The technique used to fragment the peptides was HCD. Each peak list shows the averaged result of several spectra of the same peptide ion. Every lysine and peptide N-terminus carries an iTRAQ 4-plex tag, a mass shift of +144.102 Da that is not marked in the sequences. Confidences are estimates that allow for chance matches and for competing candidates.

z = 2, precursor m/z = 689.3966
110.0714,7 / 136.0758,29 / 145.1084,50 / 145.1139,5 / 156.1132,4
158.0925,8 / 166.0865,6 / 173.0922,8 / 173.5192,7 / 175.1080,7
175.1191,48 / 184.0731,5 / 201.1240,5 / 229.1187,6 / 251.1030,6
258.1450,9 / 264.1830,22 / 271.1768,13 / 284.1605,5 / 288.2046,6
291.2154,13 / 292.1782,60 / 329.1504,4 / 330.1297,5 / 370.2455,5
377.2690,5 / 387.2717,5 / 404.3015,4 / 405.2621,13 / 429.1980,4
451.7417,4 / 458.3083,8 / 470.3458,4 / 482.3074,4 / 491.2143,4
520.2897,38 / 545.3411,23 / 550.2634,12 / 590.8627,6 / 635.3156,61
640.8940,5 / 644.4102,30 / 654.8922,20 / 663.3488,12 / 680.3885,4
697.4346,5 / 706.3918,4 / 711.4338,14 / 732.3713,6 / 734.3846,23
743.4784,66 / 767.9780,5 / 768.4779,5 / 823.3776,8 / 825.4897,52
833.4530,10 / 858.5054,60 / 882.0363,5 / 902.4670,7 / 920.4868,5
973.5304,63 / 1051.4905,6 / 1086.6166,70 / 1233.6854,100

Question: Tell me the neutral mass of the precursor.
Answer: Subtract 1.00728 from the m/z and multiply the result by 2: 1376.779 Da.

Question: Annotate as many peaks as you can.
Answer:
m/z 175.12: y1 +R
m/z 288.20: y2 +L
m/z 387.27: y3 +V
m/z 458.31: y4 +A
m/z 545.34: y5 +S
m/z 644.41: y6 +V
m/z 743.48: y7 +V
m/z 858.51: y8 +D
m/z 973.53: y9 +D
m/z 1086.62: y10 +I
m/z 292.18: b1 +F
m/z 405.26: b2 +I
m/z 520.29: b3 +D
m/z 635.32: b4 +D
m/z 734.38: b5 +V
m/z 833.45: b6 +V
m/z 920.49: b7 +S
m/z 158.09: y1-NH3
m/z 271.18: y2-NH3
m/z 370.25: y3-NH3
m/z 902.47: b7-H2O
m/z 264.18: a1
m/z 377.27: a2
m/z 706.39: a5
m/z 680.39: p-H2O 2+
m/z 201.12: int(ID-CO)
m/z 229.12: int(ID)
m/z 258.15: int(VSA)
m/z 330.13: int(DDV)
m/z 429.20: int(DDVV)
m/z 145.11: tag ion

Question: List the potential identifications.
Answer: FIDDVVSAVLR
Assignment confidence: 99%

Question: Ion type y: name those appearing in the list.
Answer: y1, y2, y3, y4, y5, y6, y7, y8, y9 and y10.

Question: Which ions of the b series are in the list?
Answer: b1, b2, b3, b4, b5, b6 and b7.